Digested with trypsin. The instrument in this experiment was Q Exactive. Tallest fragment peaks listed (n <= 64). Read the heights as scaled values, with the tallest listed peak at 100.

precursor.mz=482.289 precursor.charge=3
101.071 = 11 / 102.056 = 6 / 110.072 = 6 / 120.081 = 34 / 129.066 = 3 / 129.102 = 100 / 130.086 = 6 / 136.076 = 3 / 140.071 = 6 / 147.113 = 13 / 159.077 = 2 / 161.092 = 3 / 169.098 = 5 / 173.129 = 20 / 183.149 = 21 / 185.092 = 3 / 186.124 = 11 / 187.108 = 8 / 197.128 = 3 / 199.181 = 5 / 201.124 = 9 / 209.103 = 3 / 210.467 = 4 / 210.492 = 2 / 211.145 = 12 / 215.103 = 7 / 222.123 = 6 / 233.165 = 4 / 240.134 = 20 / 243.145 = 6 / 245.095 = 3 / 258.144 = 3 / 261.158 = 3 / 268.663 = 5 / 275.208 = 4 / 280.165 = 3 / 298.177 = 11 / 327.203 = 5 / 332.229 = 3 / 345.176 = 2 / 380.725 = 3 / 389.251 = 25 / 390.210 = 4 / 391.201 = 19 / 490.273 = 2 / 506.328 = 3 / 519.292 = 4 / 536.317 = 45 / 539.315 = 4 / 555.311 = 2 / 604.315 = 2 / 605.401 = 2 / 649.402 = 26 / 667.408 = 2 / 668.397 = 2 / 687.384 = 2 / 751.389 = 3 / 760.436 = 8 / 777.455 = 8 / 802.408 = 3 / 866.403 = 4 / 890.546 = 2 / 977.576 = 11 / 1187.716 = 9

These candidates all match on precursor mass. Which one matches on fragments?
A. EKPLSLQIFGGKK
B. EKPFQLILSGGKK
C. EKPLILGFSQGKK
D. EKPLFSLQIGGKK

(A)
Matched b and y ions per candidate: 14 for A, 6 for B, 6 for C and 7 for D.

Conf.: very strong
Labelled peaks: imm(Q) (101.071); a1 (102.056); imm(F) (120.081); y1-H2O (129.102); y1-NH3 (130.086); y1 (147.113); b3-H2O^2 (169.098); int LS-CO (173.129); int PL-CO (183.149); int GK (186.124); int LS (201.124); int PL (211.145); int IF-CO (233.165); b2-H2O (240.134); int GGK (243.145); b2 (258.144); int IF (261.158); y5^2 (268.663); y2 (275.208); int PLS-H2O (280.165); int PLS (298.177); a3 (327.203); y3 (332.229); y7-NH3^2 (380.725); y4 (389.251); int FGGK (390.210); y5-NH3 (519.292); y5 (536.317); int PLSLQ (539.315); b5 (555.311); y6 (649.402); b6 (668.397); y7-NH3 (760.436); y7 (777.455); y8 (890.546); y9 (977.576); y11 (1187.716)